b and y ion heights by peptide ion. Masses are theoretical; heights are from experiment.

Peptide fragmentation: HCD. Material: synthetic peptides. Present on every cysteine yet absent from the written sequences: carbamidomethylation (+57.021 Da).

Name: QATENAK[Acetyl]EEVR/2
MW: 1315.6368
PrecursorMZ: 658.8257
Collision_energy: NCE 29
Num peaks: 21
175.1190 31 y1
200.1030 34 b2
274.1874 36 y2
301.1506 9 b3
351.6927 1 y5^2
387.2112 4 y6^2
403.2299 28 y3
430.1932 5 b4
444.2327 6 y7^2
508.7540 2 y8^2
532.2725 63 y4
544.2361 1 b5
559.2778 8 y9^2
594.7964 3 y10^2
615.2733 3 b6
702.3781 80 y5
773.4152 68 y6
887.4581 93 y7
1016.5007 41 y8
1117.5483 100 y9
1188.5854 16 y10

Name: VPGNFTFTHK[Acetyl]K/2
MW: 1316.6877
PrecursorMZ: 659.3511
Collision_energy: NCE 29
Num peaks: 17
147.1128 4 y1
197.1284 4 b2
317.2183 8 y2
368.1928 3 b4
454.2773 4 y3
532.7798 2 y8^2
555.3250 4 y4
561.2905 6 y9^2
586.2984 3 b10^2
609.8170 100 y10^2
702.3933 5 y5
803.4410 12 y6
950.5094 6 y7
1001.4839 3 b9
1064.5524 4 y8
1121.5739 15 y9
1218.6266 5 y10

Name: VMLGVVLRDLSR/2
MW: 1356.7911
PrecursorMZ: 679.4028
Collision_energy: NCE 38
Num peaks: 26
175.1190 64 y1
231.1162 69 b2
262.1510 7 y2
344.2002 7 b3
375.2350 100 y3
380.2272 4 y6^2
401.2217 25 b4
429.7614 5 y7^2
479.2956 4 y8^2
490.2620 19 y4
500.2901 11 b5
507.8064 10 y9^2
564.3484 19 y10^2
599.3585 5 b6
629.8687 28 y11^2
646.3631 2 y5
712.4426 1 b7
759.4471 4 y6
858.5156 15 y7
868.5437 7 b8
957.5840 2 y8
983.5707 66 b9
1014.6055 11 y9
1096.6547 5 b10
1127.6896 7 y10
1183.6868 13 b11

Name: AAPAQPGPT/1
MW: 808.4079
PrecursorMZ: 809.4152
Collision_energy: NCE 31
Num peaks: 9
217.1183 11 y2
274.1397 7 y3
311.1714 4 b4
371.1925 100 y4
439.2299 16 b5
499.2511 5 y5
536.2827 3 b6
593.3042 4 b7
667.3409 25 y7

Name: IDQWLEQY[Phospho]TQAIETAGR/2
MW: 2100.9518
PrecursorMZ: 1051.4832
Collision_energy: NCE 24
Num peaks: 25
175.1190 4 y1
232.1404 26 y2
303.1775 20 y3
357.1768 37 b3
404.2252 54 y4
533.2678 100 y5
543.2562 62 b4
646.3519 36 y6
656.3402 38 b5
717.3890 37 y7
780.3587 8 y13^2
785.3828 20 b6
845.4476 21 y8
873.3984 22 y14^2
913.4414 17 b7
937.4277 14 y15^2
946.4952 44 y9
1156.4711 15 b8
1189.5249 47 y10
1317.5835 24 y11
1385.5773 7 b10
1446.6261 31 y12
1456.6144 17 b11
1559.7101 26 y13
1569.6985 14 b12

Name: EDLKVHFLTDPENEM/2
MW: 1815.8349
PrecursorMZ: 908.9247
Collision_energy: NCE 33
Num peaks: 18
150.0583 9 y1
245.0768 28 b2
393.1439 23 y3
486.2558 16 b4
585.3243 24 b5
599.8088 38 b10^2
619.2392 77 y5
648.3351 9 b11^2
712.8564 11 b12^2
722.3832 34 b6
734.2662 9 y6
769.8779 10 b13^2
834.3992 20 b14^2
869.4516 32 b7
982.5356 34 b8
1083.5834 14 b9
1198.6102 100 b10
1424.7056 12 b12

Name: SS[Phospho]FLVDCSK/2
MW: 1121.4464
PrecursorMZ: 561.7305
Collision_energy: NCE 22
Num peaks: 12
147.1128 4 y1
234.1448 5 y2
255.0377 13 b2
394.1755 20 y3
402.1061 6 b3
434.7153 9 y7^2
509.2024 82 y4
515.1901 13 b4
608.2708 100 y5
614.2585 3 b5
721.3549 61 y6
868.4233 18 y7